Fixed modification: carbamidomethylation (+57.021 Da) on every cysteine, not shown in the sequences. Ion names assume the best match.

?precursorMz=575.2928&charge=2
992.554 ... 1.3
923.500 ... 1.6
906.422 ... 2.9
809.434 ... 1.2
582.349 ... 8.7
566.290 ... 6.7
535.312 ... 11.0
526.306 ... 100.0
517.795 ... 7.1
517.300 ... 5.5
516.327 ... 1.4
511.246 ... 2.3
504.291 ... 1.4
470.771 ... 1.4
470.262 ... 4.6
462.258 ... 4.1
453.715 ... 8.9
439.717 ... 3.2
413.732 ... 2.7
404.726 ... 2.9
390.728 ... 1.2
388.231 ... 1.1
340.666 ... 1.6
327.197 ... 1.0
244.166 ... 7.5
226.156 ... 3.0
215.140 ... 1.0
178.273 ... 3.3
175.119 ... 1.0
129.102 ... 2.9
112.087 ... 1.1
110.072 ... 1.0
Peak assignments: none
Candidates, best first: no peptide assigned

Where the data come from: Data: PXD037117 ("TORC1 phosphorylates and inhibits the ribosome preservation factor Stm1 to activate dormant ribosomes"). Species in the dataset: Saccharomyces cerevisiae and Homo sapiens. Experimental condition: extract: phosphopeptides (Fe(III)-IMAC enrichment). Run on Orbitrap Fusion Lumos.